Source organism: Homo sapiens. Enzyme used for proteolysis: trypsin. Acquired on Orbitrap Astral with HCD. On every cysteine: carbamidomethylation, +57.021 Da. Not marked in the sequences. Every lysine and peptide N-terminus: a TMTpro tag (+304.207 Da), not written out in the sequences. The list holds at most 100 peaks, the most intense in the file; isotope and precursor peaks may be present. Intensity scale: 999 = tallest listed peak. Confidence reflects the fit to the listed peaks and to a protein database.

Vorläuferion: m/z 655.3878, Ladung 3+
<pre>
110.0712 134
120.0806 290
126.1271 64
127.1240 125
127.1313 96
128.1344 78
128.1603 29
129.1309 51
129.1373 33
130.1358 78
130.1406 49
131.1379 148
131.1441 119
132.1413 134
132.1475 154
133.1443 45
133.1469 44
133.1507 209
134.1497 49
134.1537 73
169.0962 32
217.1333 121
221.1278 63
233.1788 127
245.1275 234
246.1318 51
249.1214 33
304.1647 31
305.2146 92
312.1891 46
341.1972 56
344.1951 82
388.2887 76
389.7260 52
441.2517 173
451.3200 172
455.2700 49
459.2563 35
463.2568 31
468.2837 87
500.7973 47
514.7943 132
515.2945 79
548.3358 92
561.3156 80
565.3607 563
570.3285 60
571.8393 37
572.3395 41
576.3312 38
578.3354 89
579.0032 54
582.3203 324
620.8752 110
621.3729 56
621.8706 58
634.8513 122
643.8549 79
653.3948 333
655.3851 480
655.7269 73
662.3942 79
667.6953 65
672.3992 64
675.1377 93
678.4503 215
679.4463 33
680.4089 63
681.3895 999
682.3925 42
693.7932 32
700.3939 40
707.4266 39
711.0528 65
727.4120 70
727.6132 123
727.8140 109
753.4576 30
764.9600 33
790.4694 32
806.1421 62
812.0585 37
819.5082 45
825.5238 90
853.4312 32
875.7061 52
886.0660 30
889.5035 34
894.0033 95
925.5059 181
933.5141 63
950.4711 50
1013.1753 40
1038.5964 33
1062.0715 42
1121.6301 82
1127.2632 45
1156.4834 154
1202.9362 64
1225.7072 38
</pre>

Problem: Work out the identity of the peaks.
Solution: b3 at 681.3895; y2 at 565.3607; precursor 3+ at 655.3851; a3 at 653.3948; b2 at 582.3203; immonium F at 120.0806; internal-PF at 245.1275; y3 at 678.4503; tag reporter at 133.1507; b5 at 925.5059; y1 at 451.3200; tag reporter at 132.1475; tag reporter at 131.1379; tag reporter at 132.1413; tag reporter at 127.1240; internal-PF-CO at 217.1333; tag reporter at 131.1441; tag reporter at 127.1313; tag ion at 305.2146; y2-NH3 at 548.3358; y4 at 825.5238; b1 at 468.2837; b7-H2O at 1121.6301; internal-VPF at 344.1951; tag reporter at 130.1358; tag reporter at 128.1344; tag reporter at 134.1537; tag reporter at 126.1271; internal-TF-CO at 221.1278; internal-PF 13C at 246.1318; tag reporter at 129.1309; y5-NH3 2+ at 455.2700; tag reporter at 134.1497; tag reporter at 130.1406; tag reporter at 133.1443; tag reporter at 133.1469; b3 13C at 682.3925; b6 at 1038.5964; internal-TF at 249.1214; tag reporter at 129.1373

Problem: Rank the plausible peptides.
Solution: YNVPFLTFINK - 99%